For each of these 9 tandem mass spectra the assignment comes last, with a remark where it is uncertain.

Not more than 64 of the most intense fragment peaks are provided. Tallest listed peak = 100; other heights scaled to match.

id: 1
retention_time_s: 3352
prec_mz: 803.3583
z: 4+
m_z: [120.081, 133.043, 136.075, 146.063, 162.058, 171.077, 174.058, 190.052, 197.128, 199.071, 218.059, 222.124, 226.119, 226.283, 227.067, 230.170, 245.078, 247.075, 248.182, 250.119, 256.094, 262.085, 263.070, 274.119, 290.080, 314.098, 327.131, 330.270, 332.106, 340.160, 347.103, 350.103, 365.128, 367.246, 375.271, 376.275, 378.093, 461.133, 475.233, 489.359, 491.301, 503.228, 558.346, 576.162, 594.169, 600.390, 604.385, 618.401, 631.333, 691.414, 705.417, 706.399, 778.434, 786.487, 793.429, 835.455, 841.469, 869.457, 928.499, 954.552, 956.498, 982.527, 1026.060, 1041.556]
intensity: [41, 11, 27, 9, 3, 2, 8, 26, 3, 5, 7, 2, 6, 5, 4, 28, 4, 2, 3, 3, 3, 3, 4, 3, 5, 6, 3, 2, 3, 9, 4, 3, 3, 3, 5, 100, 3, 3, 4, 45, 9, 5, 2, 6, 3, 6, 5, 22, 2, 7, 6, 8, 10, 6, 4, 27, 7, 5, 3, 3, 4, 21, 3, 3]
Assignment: [+42.0106]-MEDSM[+15.9949]DM[+15.9949]DMSPLRPQNYLFGC[+57.0215]ELK[+229.1629], very low, 15% / [+42.0106]-M[+15.9949]EDSM[+15.9949]DMDMSPLRPQNYLFGC[+57.0215]ELK[+229.1629], very low, 15% / [+42.0106]-MEDSM[+15.9949]DMDM[+15.9949]SPLRPQNYLFGC[+57.0215]ELK[+229.1629], very low, 15% / [+42.0106]-M[+15.9949]EDSMDMDM[+15.9949]SPLRPQNYLFGC[+57.0215]ELK[+229.1629], very low, 15%
The doubt is over which residue is modified.
Ion assignments, assuming the first:
- imm F, 120.08
- imm C(cam), 133.04
- imm Y, 136.08
- a1, 146.06
- b1, 174.06
- internal GC[+57.0215], 218.06
- internal PQ, 226.12
- internal ED-H2O, 227.07
- tag ion, 230.17
- internal ED, 245.08
- internal DM, 247.08
- internal C[+57.0215]E-CO, 262.09
- internal M[+15.9949]D, 263.07
- internal C[+57.0215]E, 290.08
- internal EDS-H2O, 314.10
- internal EDS, 332.11
- internal PQN, 340.16
- internal GC[+57.0215]E, 347.10
- internal DSM[+15.9949], 350.10
- internal FGC[+57.0215], 365.13
- internal PLR, 367.25
- y1, 376.28
- internal DM[+15.9949]D, 378.09
- y2, 489.36
- internal PQNY, 503.23
- y3-H2O, 600.39
- y3, 618.40
- internal PLRPQN, 706.40
- y4, 778.43
- y5, 835.46
- y6, 982.53
- y15++, 1026.06

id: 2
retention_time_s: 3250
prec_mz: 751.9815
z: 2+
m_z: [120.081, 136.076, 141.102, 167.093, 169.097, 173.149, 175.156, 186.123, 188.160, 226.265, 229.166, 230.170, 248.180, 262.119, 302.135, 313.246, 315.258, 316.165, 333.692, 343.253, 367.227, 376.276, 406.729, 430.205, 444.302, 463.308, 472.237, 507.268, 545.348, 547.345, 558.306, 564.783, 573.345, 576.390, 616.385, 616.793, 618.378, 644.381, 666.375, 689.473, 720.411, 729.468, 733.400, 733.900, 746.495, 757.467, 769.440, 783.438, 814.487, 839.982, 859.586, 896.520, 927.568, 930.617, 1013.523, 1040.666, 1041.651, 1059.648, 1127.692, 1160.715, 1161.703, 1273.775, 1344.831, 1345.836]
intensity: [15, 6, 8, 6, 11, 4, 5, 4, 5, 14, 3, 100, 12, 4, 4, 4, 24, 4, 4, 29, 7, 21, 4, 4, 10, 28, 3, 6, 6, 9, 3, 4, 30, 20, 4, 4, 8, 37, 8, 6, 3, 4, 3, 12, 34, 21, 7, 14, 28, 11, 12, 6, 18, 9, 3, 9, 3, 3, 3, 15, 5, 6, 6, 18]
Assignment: [+229.1629]-ITEAIGIISK[+229.1629], very high, 99%
Mods: a TMT 6/10/11-plex tag on the N-terminus and a TMT 6/10/11-plex tag on K10
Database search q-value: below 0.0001
Ion assignments:
- tag ion, 230.17
- internal TEA, 302.14
- a1, 315.26
- b1, 343.25
- y1, 376.28
- b2, 444.30
- y2, 463.31
- a3, 545.35
- b3, 573.35
- y3, 576.39
- a4, 616.39
- b4, 644.38
- y4, 689.47
- y5-NH3, 729.47
- y5, 746.50
- b5, 757.47
- b6, 814.49
- y6, 859.59
- b7, 927.57
- y7, 930.62
- b8, 1040.67
- y8-H2O, 1041.65
- y8, 1059.65
- b9, 1127.69
- y9, 1160.72

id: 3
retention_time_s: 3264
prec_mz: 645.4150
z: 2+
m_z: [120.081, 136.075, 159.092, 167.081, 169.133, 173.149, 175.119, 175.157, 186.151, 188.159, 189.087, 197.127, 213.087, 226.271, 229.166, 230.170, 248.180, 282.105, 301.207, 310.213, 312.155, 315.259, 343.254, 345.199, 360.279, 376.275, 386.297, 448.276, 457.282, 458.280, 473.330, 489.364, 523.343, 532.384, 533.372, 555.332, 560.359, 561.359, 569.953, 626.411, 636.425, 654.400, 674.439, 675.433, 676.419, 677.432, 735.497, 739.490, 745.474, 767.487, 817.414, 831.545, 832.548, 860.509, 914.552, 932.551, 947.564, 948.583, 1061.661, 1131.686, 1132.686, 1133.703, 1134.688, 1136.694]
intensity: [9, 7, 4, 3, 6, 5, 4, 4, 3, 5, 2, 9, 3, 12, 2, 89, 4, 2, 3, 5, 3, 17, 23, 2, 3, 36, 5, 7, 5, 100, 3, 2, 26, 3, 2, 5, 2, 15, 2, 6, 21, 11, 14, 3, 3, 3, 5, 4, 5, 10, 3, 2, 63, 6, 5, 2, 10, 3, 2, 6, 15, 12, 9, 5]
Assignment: [+229.1629]-LDPVLFK[+229.1629], very high, 99%
Mods: a TMT 6/10/11-plex tag on the N-terminus and a TMT 6/10/11-plex tag on K7
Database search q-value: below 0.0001
Ion assignments:
- imm F, 120.08
- internal PV-CO, 169.13
- internal PV, 197.13
- internal DP, 213.09
- tag ion, 230.17
- internal PVL, 310.21
- internal DPV, 312.16
- a1, 315.26
- b1, 343.25
- y1, 376.28
- internal PVLF, 457.28
- b2, 458.28
- y2, 523.34
- b3, 555.33
- a4, 626.41
- y3, 636.43
- b4, 654.40
- y4, 735.50
- a5, 739.49
- b5, 767.49
- y5, 832.55
- b6, 914.55

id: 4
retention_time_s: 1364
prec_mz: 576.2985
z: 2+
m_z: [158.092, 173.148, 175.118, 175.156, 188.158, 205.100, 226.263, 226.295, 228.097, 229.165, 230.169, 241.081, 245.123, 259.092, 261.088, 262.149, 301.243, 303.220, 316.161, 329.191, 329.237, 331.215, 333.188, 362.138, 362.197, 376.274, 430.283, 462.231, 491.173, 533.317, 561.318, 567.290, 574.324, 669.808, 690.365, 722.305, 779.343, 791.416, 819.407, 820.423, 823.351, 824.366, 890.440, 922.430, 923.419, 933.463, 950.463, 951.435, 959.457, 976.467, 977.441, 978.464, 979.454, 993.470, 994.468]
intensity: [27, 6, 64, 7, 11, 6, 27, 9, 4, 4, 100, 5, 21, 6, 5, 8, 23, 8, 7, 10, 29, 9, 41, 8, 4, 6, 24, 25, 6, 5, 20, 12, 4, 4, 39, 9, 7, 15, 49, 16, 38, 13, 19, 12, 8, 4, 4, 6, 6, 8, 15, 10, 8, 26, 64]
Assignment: [+229.1629]-VTMEEASR, very high, 99%
Mods: a TMT 6/10/11-plex tag on the N-terminus
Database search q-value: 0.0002
Ion assignments:
- y1-NH3, 158.09
- y1, 175.12
- tag ion, 230.17
- internal EE-H2O, 241.08
- y2-NH3, 245.12
- internal EE, 259.09
- internal ME, 261.09
- y2, 262.15
- a1, 301.24
- y3-NH3, 316.16
- b1, 329.24
- y3, 333.19
- internal TME, 362.14
- b2, 430.28
- y4, 462.23
- b3, 561.32
- precursor-H2O++, 567.29
- b4, 690.37
- y6, 722.31
- a5, 791.42
- b5, 819.41
- y7, 823.35
- b6, 890.44
- b7-H2O, 959.46

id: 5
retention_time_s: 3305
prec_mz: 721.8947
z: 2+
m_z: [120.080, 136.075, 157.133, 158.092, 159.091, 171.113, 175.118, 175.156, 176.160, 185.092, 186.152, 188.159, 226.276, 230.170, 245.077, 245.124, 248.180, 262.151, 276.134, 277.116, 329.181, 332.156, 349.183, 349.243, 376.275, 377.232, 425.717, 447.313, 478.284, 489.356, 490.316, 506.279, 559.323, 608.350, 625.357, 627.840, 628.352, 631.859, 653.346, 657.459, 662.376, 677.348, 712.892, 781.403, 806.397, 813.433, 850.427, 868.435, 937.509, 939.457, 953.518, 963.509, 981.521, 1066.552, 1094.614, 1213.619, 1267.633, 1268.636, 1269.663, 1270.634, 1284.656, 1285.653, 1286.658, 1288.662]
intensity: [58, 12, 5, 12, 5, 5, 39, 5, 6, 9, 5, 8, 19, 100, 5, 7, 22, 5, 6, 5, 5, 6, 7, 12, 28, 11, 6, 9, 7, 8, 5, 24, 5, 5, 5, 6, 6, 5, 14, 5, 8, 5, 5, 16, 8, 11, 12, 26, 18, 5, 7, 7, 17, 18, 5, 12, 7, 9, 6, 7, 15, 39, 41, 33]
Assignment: [+229.1629]-FEFQSLLSSR, very high, 99%
Mods: a TMT 6/10/11-plex tag on the N-terminus
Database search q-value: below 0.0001
Ion assignments:
- imm F, 120.08
- y1-NH3, 158.09
- y1, 175.12
- tag ion, 230.17
- y2-NH3, 245.12
- y2, 262.15
- internal QSL, 329.18
- y3-NH3, 332.16
- y3, 349.18
- a1, 349.24
- b1, 377.23
- a2, 478.28
- b2, 506.28
- a3, 625.36
- b3, 653.35
- y6, 662.38
- precursor-H2O++, 712.89
- b4, 781.40
- b5-H2O, 850.43
- b5, 868.44
- y8, 937.51
- b6-H2O, 963.51
- b6, 981.52
- y9, 1066.55
- b7, 1094.61

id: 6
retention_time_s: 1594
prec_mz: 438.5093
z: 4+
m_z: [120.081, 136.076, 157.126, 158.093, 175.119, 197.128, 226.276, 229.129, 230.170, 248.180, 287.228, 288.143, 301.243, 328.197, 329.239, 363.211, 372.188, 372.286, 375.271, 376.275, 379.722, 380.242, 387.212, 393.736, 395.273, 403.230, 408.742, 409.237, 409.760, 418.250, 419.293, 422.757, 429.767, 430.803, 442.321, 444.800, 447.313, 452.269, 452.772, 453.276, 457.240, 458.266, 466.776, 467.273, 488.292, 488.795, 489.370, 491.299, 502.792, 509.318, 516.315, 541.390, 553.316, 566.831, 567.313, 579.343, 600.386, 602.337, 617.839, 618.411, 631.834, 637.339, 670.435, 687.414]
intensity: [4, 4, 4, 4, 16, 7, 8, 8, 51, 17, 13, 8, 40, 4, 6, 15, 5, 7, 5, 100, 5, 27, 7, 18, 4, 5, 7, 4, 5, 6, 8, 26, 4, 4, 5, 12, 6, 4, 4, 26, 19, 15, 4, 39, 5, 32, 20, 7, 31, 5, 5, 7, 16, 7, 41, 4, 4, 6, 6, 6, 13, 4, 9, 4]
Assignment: [+229.1629]-K[+229.1629]GDSSAEELK[+229.1629], very high, 98%
Mods: a TMT 6/10/11-plex tag on the N-terminus, a TMT 6/10/11-plex tag on K1 and a TMT 6/10/11-plex tag on K10
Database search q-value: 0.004
Ion assignments:
- tag ion, 230.17
- y1, 376.28
- b3++, 380.24
- b5-H2O++, 458.27
- b5++, 467.27
- b6++, 502.79
- b7++, 567.31
- y3-H2O, 600.39
- b8++, 631.83

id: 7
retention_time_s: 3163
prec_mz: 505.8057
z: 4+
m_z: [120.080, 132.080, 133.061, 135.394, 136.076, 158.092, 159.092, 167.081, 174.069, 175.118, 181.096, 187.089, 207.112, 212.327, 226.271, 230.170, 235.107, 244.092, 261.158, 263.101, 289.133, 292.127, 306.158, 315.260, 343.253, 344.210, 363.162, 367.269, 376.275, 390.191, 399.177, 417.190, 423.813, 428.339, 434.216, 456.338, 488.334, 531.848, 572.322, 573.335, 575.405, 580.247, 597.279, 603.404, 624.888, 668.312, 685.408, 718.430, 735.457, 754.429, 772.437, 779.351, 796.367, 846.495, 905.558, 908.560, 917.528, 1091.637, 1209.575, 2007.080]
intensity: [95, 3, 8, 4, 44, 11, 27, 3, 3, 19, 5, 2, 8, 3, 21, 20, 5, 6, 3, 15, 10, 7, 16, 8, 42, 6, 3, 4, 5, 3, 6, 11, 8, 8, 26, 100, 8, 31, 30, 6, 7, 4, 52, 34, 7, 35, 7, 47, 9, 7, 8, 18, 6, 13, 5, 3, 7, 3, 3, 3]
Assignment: [+229.1629]-NLDLSWSELK[+229.1629]K[+229.1629], very high, 99%
Mods: a TMT 6/10/11-plex tag on the N-terminus, a TMT 6/10/11-plex tag on K10 and a TMT 6/10/11-plex tag on K11
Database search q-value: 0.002
Ion assignments:
- imm W, 159.09
- tag ion, 230.17
- b1, 344.21
- y2++, 367.27
- y1, 376.28
- y3++, 423.81
- y4++, 488.33
- y5++, 531.85
- b3, 572.32
- y6++, 624.89
- b4, 685.41
- b5-H2O, 754.43
- b5, 772.44

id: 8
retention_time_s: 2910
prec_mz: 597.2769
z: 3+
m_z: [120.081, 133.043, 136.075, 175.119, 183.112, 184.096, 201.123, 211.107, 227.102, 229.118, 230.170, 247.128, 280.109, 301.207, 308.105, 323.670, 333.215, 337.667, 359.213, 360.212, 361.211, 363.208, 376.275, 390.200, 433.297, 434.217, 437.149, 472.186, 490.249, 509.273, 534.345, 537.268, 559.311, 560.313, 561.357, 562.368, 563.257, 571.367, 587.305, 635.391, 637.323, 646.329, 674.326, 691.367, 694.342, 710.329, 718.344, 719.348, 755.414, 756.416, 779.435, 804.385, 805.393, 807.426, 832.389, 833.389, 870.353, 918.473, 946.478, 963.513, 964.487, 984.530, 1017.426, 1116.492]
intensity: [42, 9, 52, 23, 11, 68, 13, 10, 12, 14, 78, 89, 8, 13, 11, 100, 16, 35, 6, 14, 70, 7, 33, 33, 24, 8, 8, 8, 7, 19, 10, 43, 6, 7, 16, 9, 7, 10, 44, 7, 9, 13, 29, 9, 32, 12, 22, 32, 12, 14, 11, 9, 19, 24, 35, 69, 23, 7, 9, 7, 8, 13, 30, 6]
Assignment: [+229.1629]-C[+57.0215]FHVFC[+57.0215]FEC[+57.0215]VR, very high, 99%
Mods: a TMT 6/10/11-plex tag on the N-terminus, carbamidomethylation on C1, carbamidomethylation on C6 and carbamidomethylation on C9
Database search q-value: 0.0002
Ion assignments:
- imm F, 120.08
- imm C(cam), 133.04
- y1, 175.12
- tag ion, 230.17
- b3++, 337.67
- b1, 390.20
- y3, 434.22
- internal C[+57.0215]FE, 437.15
- a2, 509.27
- b2, 537.27
- y4, 563.26
- a3, 646.33
- b3, 674.33
- y5, 710.33
- y6, 870.35
- y7, 1017.43
- y8, 1116.49

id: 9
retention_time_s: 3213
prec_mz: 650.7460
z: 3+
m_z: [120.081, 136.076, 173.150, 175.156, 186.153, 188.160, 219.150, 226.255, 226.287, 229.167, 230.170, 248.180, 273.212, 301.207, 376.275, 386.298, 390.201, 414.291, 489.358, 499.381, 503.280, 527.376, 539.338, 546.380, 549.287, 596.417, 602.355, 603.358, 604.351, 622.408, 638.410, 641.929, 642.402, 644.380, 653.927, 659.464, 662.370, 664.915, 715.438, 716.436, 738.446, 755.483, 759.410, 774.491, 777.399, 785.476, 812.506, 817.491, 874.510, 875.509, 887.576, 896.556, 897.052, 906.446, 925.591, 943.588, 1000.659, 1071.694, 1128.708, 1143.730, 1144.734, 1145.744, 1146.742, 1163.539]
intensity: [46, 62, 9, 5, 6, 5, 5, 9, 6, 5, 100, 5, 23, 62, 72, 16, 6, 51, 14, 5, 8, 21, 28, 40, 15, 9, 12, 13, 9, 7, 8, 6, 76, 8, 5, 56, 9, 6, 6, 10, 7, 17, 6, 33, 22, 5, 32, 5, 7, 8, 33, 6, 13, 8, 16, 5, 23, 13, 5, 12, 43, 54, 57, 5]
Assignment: [+229.1629]-SVLDDK[+229.1629]LVFVK[+229.1629], high, 90%
Mods: a TMT 6/10/11-plex tag on the N-terminus, a TMT 6/10/11-plex tag on K6 and a TMT 6/10/11-plex tag on K11
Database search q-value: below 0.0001
Ion assignments:
- imm F, 120.08
- tag ion, 230.17
- y1, 376.28
- y6++, 596.42
- y3, 622.41
- b4, 644.38
- y7++, 653.93
- b8++, 664.92
- b9++, 738.45
- b5, 759.41

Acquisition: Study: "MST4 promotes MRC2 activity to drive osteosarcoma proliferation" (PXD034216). Biological source: Homo sapiens. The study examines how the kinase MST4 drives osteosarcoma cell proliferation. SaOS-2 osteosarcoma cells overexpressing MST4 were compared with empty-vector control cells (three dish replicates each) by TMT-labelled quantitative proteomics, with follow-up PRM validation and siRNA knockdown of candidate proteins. Experimental condition: strain: SaOS-2; material: osteosarcoma cells; tmt mix: MST4 overexpression and empty vector control, three replicates each. For digestion, trypsin was used. The spectra come from Orbitrap Fusion, and fragmentation was by HCD.